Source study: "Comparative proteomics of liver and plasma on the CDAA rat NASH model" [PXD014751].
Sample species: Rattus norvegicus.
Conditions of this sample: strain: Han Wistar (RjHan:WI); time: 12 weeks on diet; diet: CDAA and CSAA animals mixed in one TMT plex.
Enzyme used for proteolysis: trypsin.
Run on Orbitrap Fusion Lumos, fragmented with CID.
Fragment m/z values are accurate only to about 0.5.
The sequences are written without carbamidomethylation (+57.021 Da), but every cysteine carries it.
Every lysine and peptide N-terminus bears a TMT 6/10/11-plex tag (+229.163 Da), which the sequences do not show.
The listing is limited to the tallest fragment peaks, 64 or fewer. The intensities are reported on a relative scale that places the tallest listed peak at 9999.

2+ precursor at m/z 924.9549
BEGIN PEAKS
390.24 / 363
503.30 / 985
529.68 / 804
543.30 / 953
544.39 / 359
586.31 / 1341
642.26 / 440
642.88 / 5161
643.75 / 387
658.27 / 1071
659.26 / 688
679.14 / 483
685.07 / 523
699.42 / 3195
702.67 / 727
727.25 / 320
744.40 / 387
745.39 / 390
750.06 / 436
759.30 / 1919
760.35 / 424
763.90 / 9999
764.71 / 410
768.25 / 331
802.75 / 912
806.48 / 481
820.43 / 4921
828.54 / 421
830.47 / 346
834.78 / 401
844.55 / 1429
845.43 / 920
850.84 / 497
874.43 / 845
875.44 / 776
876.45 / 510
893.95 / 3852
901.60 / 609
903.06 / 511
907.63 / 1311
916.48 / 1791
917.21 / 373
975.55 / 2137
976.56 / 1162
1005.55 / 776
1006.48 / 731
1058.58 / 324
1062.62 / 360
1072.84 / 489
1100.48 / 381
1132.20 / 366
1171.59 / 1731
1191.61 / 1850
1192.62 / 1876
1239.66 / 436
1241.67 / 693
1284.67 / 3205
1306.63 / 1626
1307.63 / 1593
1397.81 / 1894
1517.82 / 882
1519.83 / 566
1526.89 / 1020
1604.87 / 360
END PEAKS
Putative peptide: TPETSVMSEDPISNL - 0.80
Neutral mass: 1847.895 Da
Fragment matches:
543.30  y5
874.43  y8 +SED
1005.55  y9 +M
745.39  b5
844.55  b6 +V
975.55  b7 +M
1062.62  b8 +S
1306.63  b10 +ED
658.27  y6 or b4
1191.61  y11 or b9
544.39  y5 isotope
845.43  b6 isotope
976.56  b7 isotope
1307.63  b10 isotope